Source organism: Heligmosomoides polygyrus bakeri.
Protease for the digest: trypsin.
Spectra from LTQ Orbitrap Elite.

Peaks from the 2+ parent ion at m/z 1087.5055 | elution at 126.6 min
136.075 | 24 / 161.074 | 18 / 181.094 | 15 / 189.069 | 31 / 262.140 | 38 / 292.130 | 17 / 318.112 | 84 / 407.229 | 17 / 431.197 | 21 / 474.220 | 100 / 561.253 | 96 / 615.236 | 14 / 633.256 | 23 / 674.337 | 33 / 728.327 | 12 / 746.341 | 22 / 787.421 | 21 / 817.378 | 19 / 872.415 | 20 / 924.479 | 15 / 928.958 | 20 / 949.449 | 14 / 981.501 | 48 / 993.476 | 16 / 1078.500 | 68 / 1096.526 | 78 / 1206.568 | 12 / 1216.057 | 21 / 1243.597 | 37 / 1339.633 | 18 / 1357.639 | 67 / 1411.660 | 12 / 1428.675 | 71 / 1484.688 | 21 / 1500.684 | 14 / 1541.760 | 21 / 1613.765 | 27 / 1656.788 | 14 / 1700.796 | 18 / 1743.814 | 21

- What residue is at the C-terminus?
  Lysine, written K.

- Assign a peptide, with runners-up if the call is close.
  GMELSDLANFN(deam)GHLLSPDDK
Conf.: 99%
Other contenders: none found

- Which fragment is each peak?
  474.22 y4; 561.25 y5; 318.11 b3; 1096.53 y10; 1428.68 y13; 1357.64 y12; 981.50 y9; 262.14 y2; 1243.60 y11; 674.34 y6; 189.07 b2; 1613.77 b15; 633.26 b6; 746.34 b7; 1743.81 y16; 431.20 b4; 1541.76 y14; 787.42 y7; 872.42 y16++; 928.96 y17++; 817.38 b8; 1339.63 y12-H2O; 1700.80 b16; 161.07 a2; 993.48 y18++; 924.48 y8; 1656.79 y15; 1500.68 b14; 728.33 b7-H2O; 1411.66 y13-NH3

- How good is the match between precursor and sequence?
  The m/z calculates to 1087.5072, so the error is -1.5 ppm.

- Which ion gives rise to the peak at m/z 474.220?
  The ion observed at m/z 474.220 is y4. It represents the last 4 residues (PDDK), charge 1+.

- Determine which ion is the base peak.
  What appears at m/z 474.220 is y4, namely the last 4 residues (PDDK), charge 1+.